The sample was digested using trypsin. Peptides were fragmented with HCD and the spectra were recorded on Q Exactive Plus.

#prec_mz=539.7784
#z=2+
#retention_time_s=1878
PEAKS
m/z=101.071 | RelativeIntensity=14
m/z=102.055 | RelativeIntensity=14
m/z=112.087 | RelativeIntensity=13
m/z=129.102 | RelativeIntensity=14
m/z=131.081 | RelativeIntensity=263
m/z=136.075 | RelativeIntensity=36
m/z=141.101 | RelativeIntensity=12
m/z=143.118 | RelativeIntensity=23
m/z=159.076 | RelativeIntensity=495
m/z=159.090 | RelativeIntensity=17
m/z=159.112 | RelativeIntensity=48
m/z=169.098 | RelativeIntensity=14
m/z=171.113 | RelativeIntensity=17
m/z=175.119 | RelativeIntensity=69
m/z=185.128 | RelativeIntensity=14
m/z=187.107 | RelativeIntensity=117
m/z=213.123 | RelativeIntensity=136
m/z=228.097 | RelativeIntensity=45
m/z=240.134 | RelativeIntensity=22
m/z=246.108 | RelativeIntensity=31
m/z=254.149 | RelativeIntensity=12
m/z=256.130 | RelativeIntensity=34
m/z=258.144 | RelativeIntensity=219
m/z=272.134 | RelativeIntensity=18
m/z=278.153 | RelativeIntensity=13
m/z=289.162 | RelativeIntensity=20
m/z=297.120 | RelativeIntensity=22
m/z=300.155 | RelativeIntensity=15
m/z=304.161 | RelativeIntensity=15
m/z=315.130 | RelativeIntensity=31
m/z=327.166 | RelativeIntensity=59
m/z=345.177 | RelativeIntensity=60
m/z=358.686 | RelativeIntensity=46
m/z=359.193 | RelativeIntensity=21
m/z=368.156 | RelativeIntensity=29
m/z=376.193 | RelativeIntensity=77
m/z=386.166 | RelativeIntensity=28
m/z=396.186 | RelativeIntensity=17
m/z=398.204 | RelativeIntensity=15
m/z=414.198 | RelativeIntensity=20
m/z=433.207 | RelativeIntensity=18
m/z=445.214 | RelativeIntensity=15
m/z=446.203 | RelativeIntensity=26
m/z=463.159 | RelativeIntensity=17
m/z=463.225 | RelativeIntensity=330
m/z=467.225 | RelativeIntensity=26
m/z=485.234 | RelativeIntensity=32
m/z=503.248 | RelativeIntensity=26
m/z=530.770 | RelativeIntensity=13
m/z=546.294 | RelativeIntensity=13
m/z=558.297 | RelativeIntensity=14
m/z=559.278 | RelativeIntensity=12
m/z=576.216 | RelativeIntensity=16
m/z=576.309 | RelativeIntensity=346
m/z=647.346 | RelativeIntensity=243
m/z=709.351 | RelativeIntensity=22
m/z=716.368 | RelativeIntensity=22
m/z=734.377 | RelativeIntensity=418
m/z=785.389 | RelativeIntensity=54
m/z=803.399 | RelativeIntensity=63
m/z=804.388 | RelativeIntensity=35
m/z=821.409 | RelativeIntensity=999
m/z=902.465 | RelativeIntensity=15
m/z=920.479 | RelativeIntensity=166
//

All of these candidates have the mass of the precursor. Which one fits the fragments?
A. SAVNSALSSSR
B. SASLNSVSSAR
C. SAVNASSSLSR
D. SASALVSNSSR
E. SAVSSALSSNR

Option E: SAVSSALSSNR. The b and y ion matches total 5 for A, 5 for B, 5 for C, 5 for D and 13 for E.

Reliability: 0.99
Assigned peaks:
* 112.087 = imm(R-NH3)
* 131.081 = a2
* 143.118 = internal AV-CO
* 159.076 = b2
* 159.112 = internal VS-CO
* 169.098 = internal VS-H2O
* 171.113 = internal AV
* 175.119 = y1
* 185.128 = internal AL
* 187.107 = internal VS
* 228.097 = internal SSA-H2O
* 240.134 = b3-H2O
* 246.108 = internal SSA
* 258.144 = b3
* 272.134 = y2-NH3
* 289.162 = y2
* 327.166 = b4-H2O
* 345.177 = b4
* 358.686 = y7-H2O++
* 359.193 = internal SSAL
* 376.193 = y3
* 414.198 = b5-H2O
* 445.214 = y4-H2O
* 446.203 = y4-NH3
* 463.225 = y4
* 485.234 = b6-H2O
* 503.248 = b6
* 530.770 = precursor-H2O++
* 558.297 = y5-H2O
* 559.278 = y5-NH3
* 576.309 = y5
* 647.346 = y6
* 716.368 = y7-H2O
* 734.377 = y7
* 803.399 = y8-H2O
* 804.388 = y8-NH3
* 821.409 = y8
* 902.465 = y9-H2O
* 920.479 = y9